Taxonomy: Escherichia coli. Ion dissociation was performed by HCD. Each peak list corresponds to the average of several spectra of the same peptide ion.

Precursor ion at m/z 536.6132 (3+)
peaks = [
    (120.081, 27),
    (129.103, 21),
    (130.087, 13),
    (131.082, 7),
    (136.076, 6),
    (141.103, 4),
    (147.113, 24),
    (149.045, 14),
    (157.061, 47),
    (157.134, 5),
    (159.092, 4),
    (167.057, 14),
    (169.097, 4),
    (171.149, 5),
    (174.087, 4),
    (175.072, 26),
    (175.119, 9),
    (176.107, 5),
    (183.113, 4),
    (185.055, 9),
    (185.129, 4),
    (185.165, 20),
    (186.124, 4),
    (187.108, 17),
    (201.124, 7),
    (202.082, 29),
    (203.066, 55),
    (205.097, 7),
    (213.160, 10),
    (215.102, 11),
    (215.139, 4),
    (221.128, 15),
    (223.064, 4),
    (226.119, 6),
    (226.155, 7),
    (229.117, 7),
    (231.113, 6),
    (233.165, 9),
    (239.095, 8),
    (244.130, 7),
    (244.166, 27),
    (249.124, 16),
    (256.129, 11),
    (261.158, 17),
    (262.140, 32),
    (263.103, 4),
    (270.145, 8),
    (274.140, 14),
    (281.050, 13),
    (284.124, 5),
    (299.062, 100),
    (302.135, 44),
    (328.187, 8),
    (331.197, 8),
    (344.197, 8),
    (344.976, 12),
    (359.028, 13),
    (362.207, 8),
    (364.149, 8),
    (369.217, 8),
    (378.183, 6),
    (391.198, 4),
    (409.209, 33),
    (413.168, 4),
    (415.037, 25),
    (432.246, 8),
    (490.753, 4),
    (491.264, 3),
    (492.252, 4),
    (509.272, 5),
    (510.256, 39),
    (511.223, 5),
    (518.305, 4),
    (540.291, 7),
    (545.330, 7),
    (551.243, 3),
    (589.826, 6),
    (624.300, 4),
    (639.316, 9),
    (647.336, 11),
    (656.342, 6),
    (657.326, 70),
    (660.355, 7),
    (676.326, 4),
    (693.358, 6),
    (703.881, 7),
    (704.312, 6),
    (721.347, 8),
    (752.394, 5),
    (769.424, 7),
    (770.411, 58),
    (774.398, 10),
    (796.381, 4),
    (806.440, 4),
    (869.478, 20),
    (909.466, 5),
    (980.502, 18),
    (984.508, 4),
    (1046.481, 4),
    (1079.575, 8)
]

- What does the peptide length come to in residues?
  15 residues in total.

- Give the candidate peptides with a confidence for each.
  SNIDVVAINDLTSPK plus a sodium ion in place of a proton (+21.982 Da), site not determined
Confidence: 99%

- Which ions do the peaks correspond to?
  y1-18 129.103 | y1-17 130.087 | y1 147.113 | a2 174.087 | b2-17 185.055 | b2 202.082 | y2-18 226.155 | y2 244.166 | y3 331.197 | b4-17 413.168 | y4 432.246 | y9(2+) 490.753 | y10(2+) 540.291 | y5 545.330 | y11(2+) 589.826 | y12(2+) 647.336 | y13(2+) 703.881 | y14-17(2+) 752.394 | y7 796.381 | y8 909.466 | y9 980.502 | b10-17 1046.481 | y10 1079.575